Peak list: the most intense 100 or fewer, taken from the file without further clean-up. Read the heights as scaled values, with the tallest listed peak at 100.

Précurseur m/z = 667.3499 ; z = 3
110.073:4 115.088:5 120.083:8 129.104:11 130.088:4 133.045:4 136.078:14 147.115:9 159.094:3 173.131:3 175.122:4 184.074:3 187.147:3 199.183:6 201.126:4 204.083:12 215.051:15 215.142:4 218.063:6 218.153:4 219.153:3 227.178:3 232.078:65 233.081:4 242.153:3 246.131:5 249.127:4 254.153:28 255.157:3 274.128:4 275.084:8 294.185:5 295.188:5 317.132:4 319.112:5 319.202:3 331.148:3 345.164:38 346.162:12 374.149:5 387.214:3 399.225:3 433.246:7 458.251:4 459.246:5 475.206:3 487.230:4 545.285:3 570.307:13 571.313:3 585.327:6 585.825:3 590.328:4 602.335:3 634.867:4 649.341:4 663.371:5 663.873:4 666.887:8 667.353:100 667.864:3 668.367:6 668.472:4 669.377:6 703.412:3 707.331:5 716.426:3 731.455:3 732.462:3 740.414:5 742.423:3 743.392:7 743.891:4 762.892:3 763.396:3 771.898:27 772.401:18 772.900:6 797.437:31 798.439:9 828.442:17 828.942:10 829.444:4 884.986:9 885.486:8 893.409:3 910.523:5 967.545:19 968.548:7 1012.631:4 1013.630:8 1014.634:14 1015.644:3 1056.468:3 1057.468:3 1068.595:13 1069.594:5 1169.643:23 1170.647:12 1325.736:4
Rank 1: AC(cam)LLGC(cam)GVTTGIGAVHNTAK
Probability: 99%
Alternative assignments: nothing close
Mods: carbamidomethylation on C2 and carbamidomethylation on C6 | Intensity explained: 72% | Bonds covered: 17 of 19 | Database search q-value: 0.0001 | From protein: S-(hydroxymethyl)glutathione dehydrogenase (RAK27_03710, A0AAW9JYH8)
Fragment annotation:
- 110.07: imm(H)
- 129.10: y1-H2O
- 130.09: y1-NH3
- 133.05: imm(C(cam))
- 147.12: y1
- 199.18: internal LL-CO
- 201.13: y2-NH3
- 204.08: a2
- 218.06: internal GC(cam)
- 218.15: y2
- 227.18: internal LL
- 232.08: b2
- 233.08: b2 13C
- 242.15: internal IGA
- 246.13: internal C(cam)L-CO
- 274.13: internal C(cam)L
- 275.08: internal GC(cam)G
- 317.13: internal C(cam)GV
- 319.20: y3
- 331.15: internal LGC(cam)
- 345.16: b3
- 387.21: internal C(cam)LL
- 399.23: y8^2
- 433.25: y4
- 458.25: b4
- 570.31: y5
- 571.31: y5 13C
- 585.33: y12^2
- 585.83: y12^2 13C
- 590.33: y18^3
- 663.37: y14^2
- 663.87: y14^2 13C
- 667.35: p^3
- 669.38: y6
- 740.41: y7
- 743.39: y15^2
- 743.89: y15^2 13C
- 762.89: y16-H2O^2
- 763.40: y16-H2O^2 13C
- 771.90: y16^2
- 772.40: y16^2 13C
- 772.90: y16^2 13C2
- 797.44: y8
- 798.44: y8 13C
- 828.44: y17^2
- 828.94: y17^2 13C
- 829.44: y17^2 13C2
- 884.99: y18^2
- 885.49: y18^2 13C
- 910.52: y9
- 967.55: y10
- 968.55: y10 13C
- 1068.60: y11
- 1069.59: y11 13C
- 1169.64: y12
- 1170.65: y12 13C
- 1325.74: y14

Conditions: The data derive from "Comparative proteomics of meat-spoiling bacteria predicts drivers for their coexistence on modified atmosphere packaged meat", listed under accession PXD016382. Experimental condition: material: bacterial cells; medium: meat simulation medium; time: exponential growth phase. The protease here was trypsin. Spectra from Q Exactive HF-X, fragmentation method HCD.